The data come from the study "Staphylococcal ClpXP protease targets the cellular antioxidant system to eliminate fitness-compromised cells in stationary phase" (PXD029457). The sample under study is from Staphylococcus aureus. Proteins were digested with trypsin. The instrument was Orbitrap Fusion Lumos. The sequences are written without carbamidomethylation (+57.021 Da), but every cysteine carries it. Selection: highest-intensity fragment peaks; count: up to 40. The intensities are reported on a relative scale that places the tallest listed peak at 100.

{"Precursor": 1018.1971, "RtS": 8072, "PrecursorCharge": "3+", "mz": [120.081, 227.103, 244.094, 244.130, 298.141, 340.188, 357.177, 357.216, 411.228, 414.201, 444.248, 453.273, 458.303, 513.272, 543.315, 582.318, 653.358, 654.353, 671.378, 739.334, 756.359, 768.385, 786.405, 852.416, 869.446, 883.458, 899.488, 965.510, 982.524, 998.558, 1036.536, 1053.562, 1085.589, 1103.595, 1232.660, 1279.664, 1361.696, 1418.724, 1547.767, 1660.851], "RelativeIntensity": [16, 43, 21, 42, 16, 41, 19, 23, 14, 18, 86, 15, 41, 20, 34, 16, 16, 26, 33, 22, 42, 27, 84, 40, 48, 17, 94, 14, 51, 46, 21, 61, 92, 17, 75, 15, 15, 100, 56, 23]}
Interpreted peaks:
| m/z | ion |
|---|---|
| 244.13 | y2 |
| 357.22 | y3 |
| 444.25 | y4 |
| 543.32 | y5 |
| 671.38 | y6 |
| 786.41 | y7 |
| 899.49 | y8 |
| 998.56 | y9 |
| 1085.59 | y10 |
| 1232.66 | y11 |
| 1361.70 | y12 |
| 1418.72 | y13 |
| 1547.77 | y14 |
| 1660.85 | y15 |
| 414.20 | b4 |
| 513.27 | b5 |
| 756.36 | b7 |
| 869.45 | b8 |
| 982.52 | b9 |
| 1053.56 | b10 |
| 1279.66 | b12 |
| 227.10 | y2-NH3 |
| 340.19 | y3-NH3 |
| 654.35 | y6-NH3 |
| 739.33 | b7-NH3 |
| 852.42 | b8-NH3 |
| 1036.54 | b10-NH3 |
| 244.09 | int(EN) |
| 298.14 | int(APE) |
| 357.18 | int(NEI) |
| 411.23 | int(IAPE) |
| 453.27 | int(PEII) |
| 582.32 | int(PEIIE) |
| 120.08 | immonium F |
Candidate: AVENVNEIIAPEIIEGEFSVLDQVSID[Dehydrated]K
Conf.: probable, 90%
Competing matches: -
Mods: dehydration on D27
Theoretical neutral mass: 3051.5652 Da
Mass error: +1.4 ppm
Explained intensity: 91%
Backbone bonds with an ion: 21 of 27
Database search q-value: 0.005